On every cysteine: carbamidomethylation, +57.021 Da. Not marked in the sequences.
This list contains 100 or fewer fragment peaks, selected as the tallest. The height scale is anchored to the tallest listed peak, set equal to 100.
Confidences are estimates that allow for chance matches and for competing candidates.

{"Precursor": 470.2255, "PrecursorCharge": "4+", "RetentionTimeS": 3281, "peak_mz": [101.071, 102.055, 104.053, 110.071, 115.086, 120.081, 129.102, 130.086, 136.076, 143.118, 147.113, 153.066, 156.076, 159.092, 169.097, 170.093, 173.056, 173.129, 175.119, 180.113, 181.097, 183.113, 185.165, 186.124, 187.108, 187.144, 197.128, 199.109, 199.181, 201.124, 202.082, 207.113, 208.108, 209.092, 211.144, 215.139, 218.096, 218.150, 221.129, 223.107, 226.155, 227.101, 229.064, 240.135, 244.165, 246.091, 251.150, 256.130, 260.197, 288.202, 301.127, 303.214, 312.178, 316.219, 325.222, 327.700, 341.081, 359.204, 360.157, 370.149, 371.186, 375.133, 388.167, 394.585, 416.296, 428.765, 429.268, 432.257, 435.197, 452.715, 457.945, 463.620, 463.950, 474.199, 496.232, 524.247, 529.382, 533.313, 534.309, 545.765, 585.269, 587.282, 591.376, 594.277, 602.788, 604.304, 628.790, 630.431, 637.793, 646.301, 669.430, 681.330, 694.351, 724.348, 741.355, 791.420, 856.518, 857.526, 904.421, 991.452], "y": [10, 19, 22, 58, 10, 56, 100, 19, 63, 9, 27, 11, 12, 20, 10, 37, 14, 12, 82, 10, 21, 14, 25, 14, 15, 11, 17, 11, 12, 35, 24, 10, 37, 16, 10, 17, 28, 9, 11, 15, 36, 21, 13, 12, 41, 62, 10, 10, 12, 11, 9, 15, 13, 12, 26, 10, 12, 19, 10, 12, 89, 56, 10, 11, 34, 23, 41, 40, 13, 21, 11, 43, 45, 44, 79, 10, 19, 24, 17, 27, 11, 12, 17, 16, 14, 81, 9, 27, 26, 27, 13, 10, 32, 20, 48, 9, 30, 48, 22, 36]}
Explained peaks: 175.119 -> y1+ +R; 432.257 -> y3+ +KE; 604.304 -> y5+ +GD; 741.355 -> y6+ +H; 371.186 -> y6++; 904.421 -> y7+ +Y; 452.715 -> y7++; 991.452 -> y8+ +S; 496.232 -> y8++; 545.765 -> y9++ +V; 602.788 -> y10++ +N; 646.301 -> y11++ +S; 246.091 -> b2+ +NM; 375.133 -> b3+ +E; 474.199 -> b4+ +V; 587.282 -> b5+ +I; 637.793 -> b11++; 724.348 -> y6-NH3+; 594.277 -> y10-NH3++; 229.064 -> b2-NH3+; 628.790 -> b11-H2O++; 218.096 -> a2+; 169.097 -> int(VS-H2O); 173.056 -> int(GD); 173.129 -> int(IS-CO); 183.113 -> int(IS-H2O); 187.108 -> int(VS); 201.124 -> int(IS); 202.082 -> int(SN); 301.127 -> int(YH); 360.157 -> int(MEV); 102.055 -> immonium E; 104.053 -> immonium M; 110.071 -> immonium H; 136.076 -> immonium Y
Top hit: NMEVISNVSYHGDKER
Certainty: high
Modified residues: none | Calculated mass: 1876.8738 Da | Precursor mass error: -0.5 ppm | Matched intensity: 47% | Order taken from the database: N1-M2, G12-D13, K14-E15
Probably co-isolated: QPPKVPETLLKR, 3+, precursor 469.29. Ions: 303.214 -> y2+; 416.296 -> y3+; 529.382 -> y4+; 630.431 -> y5+; 856.518 -> y7+

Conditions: Sample origin: Dreissena rostriformis bugensis. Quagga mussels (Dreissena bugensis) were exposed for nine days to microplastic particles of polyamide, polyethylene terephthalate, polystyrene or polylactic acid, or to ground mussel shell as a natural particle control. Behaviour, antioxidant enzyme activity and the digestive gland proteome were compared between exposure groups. Enzyme used for proteolysis: trypsin. For these measurements the instrument was Q Exactive HF-X.